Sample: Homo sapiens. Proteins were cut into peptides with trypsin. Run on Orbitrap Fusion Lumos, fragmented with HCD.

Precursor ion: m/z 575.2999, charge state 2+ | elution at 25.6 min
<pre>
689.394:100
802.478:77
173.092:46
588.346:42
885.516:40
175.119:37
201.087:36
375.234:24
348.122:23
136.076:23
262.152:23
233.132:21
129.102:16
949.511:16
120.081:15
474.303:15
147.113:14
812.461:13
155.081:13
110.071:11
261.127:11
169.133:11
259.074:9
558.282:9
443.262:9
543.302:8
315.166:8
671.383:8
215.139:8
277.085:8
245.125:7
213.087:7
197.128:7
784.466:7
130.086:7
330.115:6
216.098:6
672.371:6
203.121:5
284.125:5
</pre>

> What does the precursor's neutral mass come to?
In daltons, 1148.585, from (m/z − 1.00728) × 2.

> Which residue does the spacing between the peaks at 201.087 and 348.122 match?
Between the peaks lies a gap of 147.035, matching methionine (M) with oxidation, for which the residue mass is 147.035.

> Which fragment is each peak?
a2 at 173.09; y1 at 175.12; int(LT-H2O) at 197.13; b2 at 201.09; int(LT) at 215.14; int(TN) at 216.10; int(M(+15.99)L-CO) at 233.13; y2-NH3 at 245.13; int(EM(+15.99)-H2O) at 259.07; int(M(+15.99)L) at 261.13; y2 at 262.15; int(EM(+15.99)) at 277.09; b3-CH4SO at 284.13; int(TNV) at 315.17; b3-H2O at 330.12; b3 at 348.12; y3 at 375.23; y4 at 474.30; parent-CH4SO(2+) at 543.30; y5 at 588.35; y6-H2O at 671.38; y6-NH3 at 672.37; y6 at 689.39; y7-H2O at 784.47; y7 at 802.48; y8-CH4SO at 885.52; y8 at 949.51

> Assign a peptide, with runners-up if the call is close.
AEM(+15.99)LTNVISR
Confidence in the match: 0.99
Other possibilities: none close

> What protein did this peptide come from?
Melanoma-associated antigen C1 (MAGEC1, O60732), residues 932 to 941.

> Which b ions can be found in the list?
b2 and b3.

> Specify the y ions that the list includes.
y1, y2, y3, y4, y5, y6, y7 and y8.

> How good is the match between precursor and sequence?
m/z calculated: 575.3003. Resulting error: -0.6 ppm.